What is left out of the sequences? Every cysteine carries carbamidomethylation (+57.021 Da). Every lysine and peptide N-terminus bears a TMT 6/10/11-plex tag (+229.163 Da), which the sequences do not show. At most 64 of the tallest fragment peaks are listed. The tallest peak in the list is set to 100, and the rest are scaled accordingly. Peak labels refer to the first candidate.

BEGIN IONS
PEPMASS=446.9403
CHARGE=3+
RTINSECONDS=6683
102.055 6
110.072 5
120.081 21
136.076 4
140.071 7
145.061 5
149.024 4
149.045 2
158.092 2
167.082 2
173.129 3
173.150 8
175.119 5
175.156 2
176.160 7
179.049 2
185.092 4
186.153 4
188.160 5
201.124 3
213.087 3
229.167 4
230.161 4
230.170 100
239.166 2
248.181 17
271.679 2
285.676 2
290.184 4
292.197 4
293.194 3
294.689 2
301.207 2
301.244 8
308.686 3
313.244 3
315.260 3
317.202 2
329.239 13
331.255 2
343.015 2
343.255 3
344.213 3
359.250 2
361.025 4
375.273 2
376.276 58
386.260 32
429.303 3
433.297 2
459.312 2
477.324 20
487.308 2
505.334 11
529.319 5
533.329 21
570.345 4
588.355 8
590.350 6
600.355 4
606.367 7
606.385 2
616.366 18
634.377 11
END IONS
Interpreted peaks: 102.055: imm. E; 120.081: imm. F; 173.129: TV-CO internal; 201.124: TV internal; 230.161: y2-H2O(2+); 230.170: intact tag; 239.166: y2(2+); 301.244: a1; 329.239: b1; 344.213: y4-H2O(2+); 359.250: y1-NH3; 376.276: y1; 386.260: b2; 459.312: y2-H2O; 477.324: y2; 505.334: a3; 533.329: b3; 588.355: y3-H2O; 606.367: y3; 606.385: a4; 616.366: b4-H2O; 634.377: b4
Rank 1: VGFTVETK, probability 99%
PTMs: only the fixed ones
Chemical formula: C56[13C]8H105N11[15N]2O17
Theoretical neutral mass: 1337.7960 Da
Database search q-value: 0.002
Precursor neutral mass: 1337.799 Da
Stretches of unproven order: none

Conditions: Source species: Emiliania huxleyi. Enzyme: trypsin. Acquisition: HCD on Q Exactive HF.